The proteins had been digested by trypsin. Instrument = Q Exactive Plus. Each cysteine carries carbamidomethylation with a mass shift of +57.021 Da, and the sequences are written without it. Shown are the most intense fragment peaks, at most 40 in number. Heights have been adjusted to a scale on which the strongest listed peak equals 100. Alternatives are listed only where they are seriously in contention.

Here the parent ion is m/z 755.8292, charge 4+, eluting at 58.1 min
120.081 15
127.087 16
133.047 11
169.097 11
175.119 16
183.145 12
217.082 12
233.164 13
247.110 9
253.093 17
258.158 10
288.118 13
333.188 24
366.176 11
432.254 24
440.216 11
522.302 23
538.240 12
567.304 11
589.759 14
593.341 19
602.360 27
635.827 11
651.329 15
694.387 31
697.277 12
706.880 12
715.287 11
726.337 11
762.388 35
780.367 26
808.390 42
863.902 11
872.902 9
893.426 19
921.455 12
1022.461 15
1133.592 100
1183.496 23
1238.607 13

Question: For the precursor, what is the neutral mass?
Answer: 3019.288 Da. Working: subtract the proton mass 1.00728 from the m/z, then multiply by 4.

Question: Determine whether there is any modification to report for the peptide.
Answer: Yes, report phosphorylation on S8.

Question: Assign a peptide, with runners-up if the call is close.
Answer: VWDHIEVS(+79.97)DDEDETHPNIDTASLFR (0.90); else VWDHIEVSDDEDET(+79.97)HPNIDTASLFR (0.10)
These differ only in where the modification sits.

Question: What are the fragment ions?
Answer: 120.081 is imm(F); 175.119 is y1; 217.082 is internal DT; 253.093 is internal DH; 258.158 is a2; 288.118 is internal DTA; 366.176 is internal DHI; 440.216 is b7^2; 522.302 is y4; 538.240 is b4; 567.304 is y10^2; 589.759 is b10-H3PO4^2; 593.341 is y5; 635.827 is y11^2; 651.329 is b5; 694.387 is y6; 780.367 is b6; 808.390 is y14^2; 863.902 is y15-H2O^2; 872.902 is y15^2; 1133.592 is y10

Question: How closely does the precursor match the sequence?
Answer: Theory gives m/z 755.8291; the error is then +0.1 ppm.

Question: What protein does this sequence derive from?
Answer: Hsp90 co-chaperone Cdc37 (CDC37, Q16543), residues 6 to 30.